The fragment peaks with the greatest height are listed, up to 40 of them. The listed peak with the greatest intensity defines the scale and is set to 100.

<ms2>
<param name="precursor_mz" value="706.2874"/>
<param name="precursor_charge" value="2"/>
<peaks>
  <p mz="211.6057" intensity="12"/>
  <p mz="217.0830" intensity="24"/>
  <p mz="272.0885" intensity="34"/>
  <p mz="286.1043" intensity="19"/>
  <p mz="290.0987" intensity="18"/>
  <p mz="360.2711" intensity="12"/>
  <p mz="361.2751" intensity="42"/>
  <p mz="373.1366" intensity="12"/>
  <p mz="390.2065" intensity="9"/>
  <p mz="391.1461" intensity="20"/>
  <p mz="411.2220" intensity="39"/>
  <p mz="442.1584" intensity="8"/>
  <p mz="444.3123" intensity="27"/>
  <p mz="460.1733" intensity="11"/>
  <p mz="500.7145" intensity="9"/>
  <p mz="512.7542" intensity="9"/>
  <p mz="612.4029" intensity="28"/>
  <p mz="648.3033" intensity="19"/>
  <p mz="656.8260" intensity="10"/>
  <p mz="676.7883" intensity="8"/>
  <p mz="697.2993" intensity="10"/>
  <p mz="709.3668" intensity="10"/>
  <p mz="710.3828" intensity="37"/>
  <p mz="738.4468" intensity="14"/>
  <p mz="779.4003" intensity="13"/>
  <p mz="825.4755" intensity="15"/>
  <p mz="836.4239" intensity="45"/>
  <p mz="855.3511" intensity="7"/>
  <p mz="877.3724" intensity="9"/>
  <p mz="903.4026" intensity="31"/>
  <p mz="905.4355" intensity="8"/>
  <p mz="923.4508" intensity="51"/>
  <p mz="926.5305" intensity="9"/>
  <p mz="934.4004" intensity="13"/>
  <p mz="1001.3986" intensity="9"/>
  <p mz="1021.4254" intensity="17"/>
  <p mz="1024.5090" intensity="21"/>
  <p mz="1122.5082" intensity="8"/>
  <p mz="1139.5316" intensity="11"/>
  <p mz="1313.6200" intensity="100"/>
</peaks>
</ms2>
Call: SSDTSGS[Phospho]PAT[Phospho]PLK[Label:2H(4)] - high
Formula: C51H84[2H]4N14O28P2
Calculated monoisotopic mass: 1410.5619 Da
Precursor mass error: -1.2 ppm
Backbone bonds with an ion: 6 of 12
Source protein: Amyloid beta A4 precursor protein-binding family B member 1-interacting protein (APBB1IP, Q7Z5R6)
Taxon: Homo sapiens
Order not shown by the fragments: S1-D3, P8-T10, P11-K13
Annotated peaks:
217.0830 int. DT
272.0885 b3-H2O
290.0987 b3
361.2751 y3
373.1366 b4-H2O
390.2065 y7-H3PO4++
391.1461 b4
444.3123 y4-H3PO4
460.1733 b5-H2O
512.7542 y10-H3PO4++
612.4029 y6-H3PO4
710.3828 y6
779.4003 y7-H3PO4
836.4239 y8-H3PO4
877.3724 y7
923.4508 y9-H3PO4
934.4004 y8
1021.4254 y9
1024.5090 y10-H3PO4
1139.5316 y11-H3PO4

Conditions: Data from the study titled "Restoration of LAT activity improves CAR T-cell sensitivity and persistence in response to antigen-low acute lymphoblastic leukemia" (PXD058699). The specimen is from Homo sapiens. The proteins had been digested by trypsin. The mass spectrometer was Q Exactive HF-X. These are deconvoluted peaks, so an ion of higher charge, the precursor included, can appear at its 1+ m/z.